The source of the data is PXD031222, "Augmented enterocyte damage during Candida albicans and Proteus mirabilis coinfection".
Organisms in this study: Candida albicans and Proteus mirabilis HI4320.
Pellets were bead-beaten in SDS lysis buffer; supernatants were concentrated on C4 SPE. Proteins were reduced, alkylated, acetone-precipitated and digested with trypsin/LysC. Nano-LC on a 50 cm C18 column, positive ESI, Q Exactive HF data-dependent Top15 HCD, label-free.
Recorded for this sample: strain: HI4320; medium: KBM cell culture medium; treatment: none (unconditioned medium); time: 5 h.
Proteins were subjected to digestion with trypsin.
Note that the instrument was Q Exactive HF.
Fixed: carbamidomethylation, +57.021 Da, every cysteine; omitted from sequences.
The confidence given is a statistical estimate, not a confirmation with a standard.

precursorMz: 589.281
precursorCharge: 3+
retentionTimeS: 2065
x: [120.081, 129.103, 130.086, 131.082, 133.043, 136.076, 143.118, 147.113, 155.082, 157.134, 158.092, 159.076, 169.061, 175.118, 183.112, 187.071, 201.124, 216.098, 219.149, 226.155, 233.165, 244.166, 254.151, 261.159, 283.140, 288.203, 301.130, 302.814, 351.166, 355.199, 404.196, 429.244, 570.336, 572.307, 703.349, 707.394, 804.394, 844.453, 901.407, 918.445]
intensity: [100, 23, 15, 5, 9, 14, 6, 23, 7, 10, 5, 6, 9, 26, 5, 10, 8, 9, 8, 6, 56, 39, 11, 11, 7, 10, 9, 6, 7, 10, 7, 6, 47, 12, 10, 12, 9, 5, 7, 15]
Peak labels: F immonium at 120.08, y5 at 570.34, y1 at 175.12, y6 at 707.39, y2 at 288.20, b2 at 187.07, b2-H2O at 169.06, internal-PNA at 283.14, a2 at 159.08, y1-NH3 at 158.09, y7 at 844.45
Best candidate: EGISAFSDDHHPNAIR 90%
Calculated mass: 1764.8180 Da | Intensity explained: 40% | Bond coverage: 6 of 15 | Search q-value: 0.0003 | Species: Proteus mirabilis